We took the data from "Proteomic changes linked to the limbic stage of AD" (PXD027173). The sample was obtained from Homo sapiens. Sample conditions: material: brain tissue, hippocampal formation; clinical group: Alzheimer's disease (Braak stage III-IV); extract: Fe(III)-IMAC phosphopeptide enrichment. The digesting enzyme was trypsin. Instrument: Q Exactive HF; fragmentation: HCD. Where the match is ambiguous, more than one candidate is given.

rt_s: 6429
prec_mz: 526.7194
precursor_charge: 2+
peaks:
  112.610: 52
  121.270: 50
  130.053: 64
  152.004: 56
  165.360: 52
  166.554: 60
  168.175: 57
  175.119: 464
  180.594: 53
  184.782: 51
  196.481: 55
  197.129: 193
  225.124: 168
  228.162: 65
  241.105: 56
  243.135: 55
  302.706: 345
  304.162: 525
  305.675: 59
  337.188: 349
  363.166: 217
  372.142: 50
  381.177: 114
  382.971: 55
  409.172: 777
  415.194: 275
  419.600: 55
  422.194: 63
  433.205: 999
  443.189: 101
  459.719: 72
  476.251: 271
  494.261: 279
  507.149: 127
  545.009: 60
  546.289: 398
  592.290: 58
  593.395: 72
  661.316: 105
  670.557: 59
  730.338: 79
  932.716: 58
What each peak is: {"y1 +R": 175.12, "y2 +E": 304.16, "y3 +E": 433.21, "y4 +I": 546.29, "y5 +D": 661.32, "b2 +[Gln->pyro-Glu]-QL": 225.12, "b4 +S[Phospho]D": 507.15, "y3-H2O": 415.19, "y6-H3PO4": 730.34, "b4-H3PO4": 409.17, "a2": 197.13, "int IE": 243.14}
Proposed sequence: [Gln->pyro-Glu]-QLS[Phospho]DIEER [0.99]
Modified residues: cyclisation to pyroglutamate on the N-terminus and phosphorylation on S3 | Molecular formula: C40H66N11O20P | Precursor mass error: +1.8 ppm | Intensity explained: 58% | Cleavages seen: 6 of 7 | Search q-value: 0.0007 | Observed mass: 1051.424 Da | Residues the ladder does not order: Q1-L2